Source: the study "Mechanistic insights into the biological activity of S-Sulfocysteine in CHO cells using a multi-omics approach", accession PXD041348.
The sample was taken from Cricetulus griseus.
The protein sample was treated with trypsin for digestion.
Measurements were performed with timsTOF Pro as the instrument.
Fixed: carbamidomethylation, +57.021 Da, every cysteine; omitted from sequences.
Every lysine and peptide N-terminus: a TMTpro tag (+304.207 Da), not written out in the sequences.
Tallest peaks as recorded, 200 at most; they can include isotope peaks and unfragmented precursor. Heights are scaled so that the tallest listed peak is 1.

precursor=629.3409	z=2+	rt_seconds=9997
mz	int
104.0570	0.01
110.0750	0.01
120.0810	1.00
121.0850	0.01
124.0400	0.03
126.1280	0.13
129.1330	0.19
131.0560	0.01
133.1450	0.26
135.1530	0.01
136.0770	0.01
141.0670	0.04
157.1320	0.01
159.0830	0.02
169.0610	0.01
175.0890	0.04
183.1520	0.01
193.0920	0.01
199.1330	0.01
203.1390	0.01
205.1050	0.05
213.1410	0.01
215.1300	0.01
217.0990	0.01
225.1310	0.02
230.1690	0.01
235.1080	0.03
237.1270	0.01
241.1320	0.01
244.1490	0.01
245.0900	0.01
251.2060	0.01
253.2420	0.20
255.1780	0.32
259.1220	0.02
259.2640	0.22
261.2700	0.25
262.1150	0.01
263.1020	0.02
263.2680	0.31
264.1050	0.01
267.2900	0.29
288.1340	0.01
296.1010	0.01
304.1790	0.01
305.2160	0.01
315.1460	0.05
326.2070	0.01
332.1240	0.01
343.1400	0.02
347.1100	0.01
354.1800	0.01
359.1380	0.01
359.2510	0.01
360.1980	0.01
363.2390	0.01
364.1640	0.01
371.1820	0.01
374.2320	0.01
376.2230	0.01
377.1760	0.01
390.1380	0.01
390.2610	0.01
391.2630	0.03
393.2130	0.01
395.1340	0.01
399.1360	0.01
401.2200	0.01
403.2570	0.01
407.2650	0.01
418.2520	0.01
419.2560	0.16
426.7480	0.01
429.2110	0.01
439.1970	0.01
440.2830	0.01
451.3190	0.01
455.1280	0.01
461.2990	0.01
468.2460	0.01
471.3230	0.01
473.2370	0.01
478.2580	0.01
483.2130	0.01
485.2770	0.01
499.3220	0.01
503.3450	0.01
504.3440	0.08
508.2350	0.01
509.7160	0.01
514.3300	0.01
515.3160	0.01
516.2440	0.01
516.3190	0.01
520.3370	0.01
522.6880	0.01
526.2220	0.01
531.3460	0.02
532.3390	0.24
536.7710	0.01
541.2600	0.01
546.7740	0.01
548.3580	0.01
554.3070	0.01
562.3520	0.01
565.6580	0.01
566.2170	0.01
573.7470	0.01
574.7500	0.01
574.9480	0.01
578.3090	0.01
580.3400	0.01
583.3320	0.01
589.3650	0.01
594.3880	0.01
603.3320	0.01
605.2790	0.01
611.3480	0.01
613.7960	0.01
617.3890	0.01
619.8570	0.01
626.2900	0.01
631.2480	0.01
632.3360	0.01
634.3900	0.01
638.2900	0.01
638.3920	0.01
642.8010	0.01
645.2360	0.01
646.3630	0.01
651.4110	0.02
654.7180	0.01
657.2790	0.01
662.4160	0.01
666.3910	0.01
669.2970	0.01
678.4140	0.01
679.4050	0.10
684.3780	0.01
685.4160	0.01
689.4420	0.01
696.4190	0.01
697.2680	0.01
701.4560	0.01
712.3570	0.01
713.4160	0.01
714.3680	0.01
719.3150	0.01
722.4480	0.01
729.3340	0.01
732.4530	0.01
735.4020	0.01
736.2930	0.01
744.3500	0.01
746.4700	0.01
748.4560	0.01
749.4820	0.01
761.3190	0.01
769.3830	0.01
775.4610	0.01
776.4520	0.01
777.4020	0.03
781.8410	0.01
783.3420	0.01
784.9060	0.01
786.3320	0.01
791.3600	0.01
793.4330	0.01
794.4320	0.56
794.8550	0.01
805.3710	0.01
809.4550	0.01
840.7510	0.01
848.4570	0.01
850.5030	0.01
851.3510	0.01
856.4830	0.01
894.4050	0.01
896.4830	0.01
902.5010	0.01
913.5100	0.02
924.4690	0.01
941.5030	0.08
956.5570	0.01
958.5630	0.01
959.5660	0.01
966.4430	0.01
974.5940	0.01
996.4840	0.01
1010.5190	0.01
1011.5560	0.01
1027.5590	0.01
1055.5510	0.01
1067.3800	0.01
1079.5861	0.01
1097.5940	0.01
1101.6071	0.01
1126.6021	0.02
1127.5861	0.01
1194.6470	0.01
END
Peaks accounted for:
ion	m/z
y2 +AL	203.1390
b1 +N	419.2560
b2 +I	532.3390
b3 +F	679.4050
b4 +D	794.4320
b5 +F	941.5030
b6 +N	1055.5510
b7 +A	1126.6021
b2-H2O	514.3300
b2-NH3	515.3160
b4-NH3	777.4020
b5-NH3	924.4690
a1	391.2630
a2	504.3440
a3	651.4110
a5	913.5100
FD-CO internal	235.1080
FD internal	263.1020
imm. F	120.0810
intact tag	305.2160
reporter ion	126.1280
reporter ion	129.1330
reporter ion	133.1450
reporter ion	135.1530
imm. F iso1	121.0850
FD internal iso1	264.1050
Match: NIFDFNAL
Probability correct: 99%
Modified residues: only the fixed ones
Formula: C53[13C]7H89N11[15N]2O16
Backbone bonds with an ion: 7 of 7
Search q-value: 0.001
Measured neutral mass: 1256.667 Da
Termini: one end was not made by the enzyme
Order not fixed by the main ion series: none